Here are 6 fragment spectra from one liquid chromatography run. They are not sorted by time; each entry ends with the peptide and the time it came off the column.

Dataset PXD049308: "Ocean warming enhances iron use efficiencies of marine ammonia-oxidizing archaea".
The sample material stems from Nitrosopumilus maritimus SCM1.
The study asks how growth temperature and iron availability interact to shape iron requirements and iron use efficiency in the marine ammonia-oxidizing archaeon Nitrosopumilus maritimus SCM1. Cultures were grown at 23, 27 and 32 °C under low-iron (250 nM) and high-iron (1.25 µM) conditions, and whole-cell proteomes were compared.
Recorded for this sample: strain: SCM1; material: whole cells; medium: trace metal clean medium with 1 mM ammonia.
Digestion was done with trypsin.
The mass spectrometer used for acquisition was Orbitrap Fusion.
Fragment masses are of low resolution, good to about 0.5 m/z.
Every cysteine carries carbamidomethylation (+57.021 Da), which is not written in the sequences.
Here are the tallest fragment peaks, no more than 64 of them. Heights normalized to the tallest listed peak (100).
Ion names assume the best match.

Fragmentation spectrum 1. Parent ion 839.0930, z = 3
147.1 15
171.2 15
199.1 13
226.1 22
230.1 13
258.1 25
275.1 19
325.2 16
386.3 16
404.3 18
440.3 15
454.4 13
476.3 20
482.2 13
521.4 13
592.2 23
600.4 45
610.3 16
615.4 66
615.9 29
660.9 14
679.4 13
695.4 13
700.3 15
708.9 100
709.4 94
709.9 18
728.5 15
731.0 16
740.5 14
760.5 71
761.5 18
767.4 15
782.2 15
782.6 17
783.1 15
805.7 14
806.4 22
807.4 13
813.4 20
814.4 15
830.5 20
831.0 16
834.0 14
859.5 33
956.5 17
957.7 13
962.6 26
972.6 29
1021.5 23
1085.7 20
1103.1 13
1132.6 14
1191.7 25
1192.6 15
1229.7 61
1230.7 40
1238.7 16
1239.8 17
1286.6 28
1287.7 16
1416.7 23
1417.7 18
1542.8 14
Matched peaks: y1 +K = 147.1, y2 +Q = 275.1, y3 +E = 404.3, y5 +PV = 600.4, y6 +C = 760.5, y7 +V = 859.5, y8 +L = 972.6, y9 +C = 1132.6, y10 +P = 1229.7, y10++ = 615.4, b2 +KT = 230.1, b4 +PI = 440.3, b9 = 956.5, b10 +E = 1085.7, b12 +NS = 1286.6, y3-H2O = 386.3, a7 = 728.5, y6 isotope = 761.5, b9 isotope = 957.7, y10 isotope = 1230.7, b12 isotope = 1287.7
Call: KTPISTQSIENSPCLVCPVEQK (99%)
RT (min): 24.2

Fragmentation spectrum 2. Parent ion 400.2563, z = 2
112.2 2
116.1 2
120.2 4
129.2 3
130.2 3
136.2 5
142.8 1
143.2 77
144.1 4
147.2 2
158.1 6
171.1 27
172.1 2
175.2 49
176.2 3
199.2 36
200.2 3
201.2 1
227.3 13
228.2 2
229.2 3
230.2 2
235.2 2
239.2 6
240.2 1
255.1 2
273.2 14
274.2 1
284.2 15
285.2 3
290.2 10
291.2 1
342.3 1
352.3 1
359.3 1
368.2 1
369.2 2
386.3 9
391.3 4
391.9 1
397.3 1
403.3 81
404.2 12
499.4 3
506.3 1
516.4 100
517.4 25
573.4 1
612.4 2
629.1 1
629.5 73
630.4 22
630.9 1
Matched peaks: y1 +R = 175.2, y2 +D = 290.2, y3 +I = 403.3, y4 +I = 516.4, y5 +L = 629.5, b2 +GL = 171.1, b3 +L = 284.2, y1-NH3 = 158.1, y2-NH3 = 273.2, y3-NH3 = 386.3, y4-NH3 = 499.4, a2 = 143.2, parent-H2O++ = 391.3, y3 isotope = 404.2, y4 isotope = 517.4, y5 isotope = 630.4
Call: GLLIIDR (99%)
RT (min): 26.0

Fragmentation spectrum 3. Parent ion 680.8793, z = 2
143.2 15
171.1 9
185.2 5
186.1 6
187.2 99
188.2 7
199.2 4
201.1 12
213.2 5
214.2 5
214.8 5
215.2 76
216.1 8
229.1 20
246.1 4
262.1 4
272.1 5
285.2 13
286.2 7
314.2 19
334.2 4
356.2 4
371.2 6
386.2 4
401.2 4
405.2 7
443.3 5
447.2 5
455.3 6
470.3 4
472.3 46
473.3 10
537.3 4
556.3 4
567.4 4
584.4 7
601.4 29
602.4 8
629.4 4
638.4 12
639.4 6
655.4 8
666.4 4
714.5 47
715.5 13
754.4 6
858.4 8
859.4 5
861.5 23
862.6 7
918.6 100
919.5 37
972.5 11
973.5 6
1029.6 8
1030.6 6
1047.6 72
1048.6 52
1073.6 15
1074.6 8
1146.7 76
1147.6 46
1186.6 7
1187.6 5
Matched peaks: y2 +SR = 262.1, y4 +PL = 472.3, y5 +E = 601.4, y6 +L = 714.5, y7 +F = 861.5, y8 +G = 918.6, y9 +E = 1047.6, y10 +V = 1146.7, b2 +TI = 215.2, b3 +V = 314.2, b4 +E = 443.3, b11 = 1186.6, y4-NH3 = 455.3, y5-NH3 = 584.4, y9-H2O = 1029.6, b6-H2O = 629.4, a2 = 187.2, y4 isotope = 473.3, y5 isotope = 602.4, y6 isotope = 715.5, y7 isotope = 862.6, y8 isotope = 919.5, y9 isotope = 1048.6, y10 isotope = 1147.6, b11 isotope = 1187.6
Call: TIVEGFLEPLSR (99%)
RT (min): 41.0

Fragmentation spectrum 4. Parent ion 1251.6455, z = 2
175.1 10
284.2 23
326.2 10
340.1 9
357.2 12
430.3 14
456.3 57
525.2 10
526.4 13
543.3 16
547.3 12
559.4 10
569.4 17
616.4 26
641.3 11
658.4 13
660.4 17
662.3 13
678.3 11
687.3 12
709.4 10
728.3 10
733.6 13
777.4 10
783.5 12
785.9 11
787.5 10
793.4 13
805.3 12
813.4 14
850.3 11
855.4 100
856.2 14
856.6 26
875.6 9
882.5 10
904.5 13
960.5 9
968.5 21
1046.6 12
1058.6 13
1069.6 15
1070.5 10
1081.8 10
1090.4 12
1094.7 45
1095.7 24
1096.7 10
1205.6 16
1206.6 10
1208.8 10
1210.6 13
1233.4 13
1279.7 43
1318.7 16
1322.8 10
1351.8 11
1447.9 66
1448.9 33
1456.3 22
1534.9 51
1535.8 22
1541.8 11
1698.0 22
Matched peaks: y5 = 559.4, y6 +G = 616.4, y7 +A = 687.3, y9 +PA = 855.4, y11 +TL = 1069.6, y13 +PI = 1279.7, y15 +PA = 1447.9, y16 +S = 1534.9, y17 +Y = 1698.0, b4 = 430.3, b5 +I = 543.3, b6 +D = 658.4, b7 +F = 805.3, b3-H2O = 284.2, b5-H2O = 525.2, b5-NH3 = 526.4, b6-NH3 = 641.3, b7-H2O = 787.5, b11-H2O = 1205.6, a2 = 175.1, a7 = 777.4, y10 or b8 = 968.5, y11 isotope = 1070.5, y15 isotope = 1448.9, y16 isotope = 1535.8
Call: DSVQIDFYSPAPITLPAAGPEVSK (99%)
RT (min): 43.3

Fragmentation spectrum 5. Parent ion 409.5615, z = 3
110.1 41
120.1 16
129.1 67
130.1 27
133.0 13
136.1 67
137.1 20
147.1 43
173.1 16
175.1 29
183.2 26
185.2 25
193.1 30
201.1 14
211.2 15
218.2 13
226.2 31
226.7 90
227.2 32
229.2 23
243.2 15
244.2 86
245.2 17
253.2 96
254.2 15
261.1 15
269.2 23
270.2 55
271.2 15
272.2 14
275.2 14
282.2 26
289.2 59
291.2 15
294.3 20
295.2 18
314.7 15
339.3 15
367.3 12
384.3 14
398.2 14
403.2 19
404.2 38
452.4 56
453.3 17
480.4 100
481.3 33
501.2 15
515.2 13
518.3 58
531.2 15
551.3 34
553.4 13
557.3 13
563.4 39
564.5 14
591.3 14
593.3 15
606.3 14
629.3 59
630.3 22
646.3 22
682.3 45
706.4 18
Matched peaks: y1 +K = 147.1, y2 +P = 244.2, y3 +C = 404.2, y4 +N = 518.3, y5 +Q = 646.3, y9++ = 557.3, b2 +LR = 270.2, b3 +P = 367.3, b4 +L = 480.4, b5++ +T = 291.2, y1-H2O = 129.1, y2-H2O = 226.2, y4-NH3 = 501.2, b2-NH3 = 253.2, a3 = 339.3, b4 isotope = 481.3
Call: LRPLTQNCPK (99%)
RT (min): 6.3

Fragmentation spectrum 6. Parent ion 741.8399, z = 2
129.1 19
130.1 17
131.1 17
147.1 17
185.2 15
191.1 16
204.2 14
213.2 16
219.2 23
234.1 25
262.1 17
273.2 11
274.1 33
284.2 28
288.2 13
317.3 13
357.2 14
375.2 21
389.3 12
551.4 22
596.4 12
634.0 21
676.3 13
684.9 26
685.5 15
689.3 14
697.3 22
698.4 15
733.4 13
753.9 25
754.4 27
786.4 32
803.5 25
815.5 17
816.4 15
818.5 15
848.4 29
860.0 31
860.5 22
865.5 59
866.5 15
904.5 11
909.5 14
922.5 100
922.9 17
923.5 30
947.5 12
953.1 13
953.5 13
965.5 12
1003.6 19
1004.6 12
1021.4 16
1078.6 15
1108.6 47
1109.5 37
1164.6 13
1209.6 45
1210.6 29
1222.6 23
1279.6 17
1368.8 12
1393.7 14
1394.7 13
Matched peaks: y2 +SR = 262.1, y7 = 865.5, y8 +G = 922.5, y9 +W = 1108.6, y10 +T = 1209.6, y11++ +C = 685.5, b2 +LC = 274.1, b3 +T = 375.2, y7-NH3 = 848.4, y8-H2O = 904.5, b3-H2O = 357.2, b6-H2O = 697.3, y7 isotope = 866.5, y9 isotope = 1109.5, y10 isotope = 1210.6
Call: LCTWGPTFEESR (99%)
RT (min): 27.5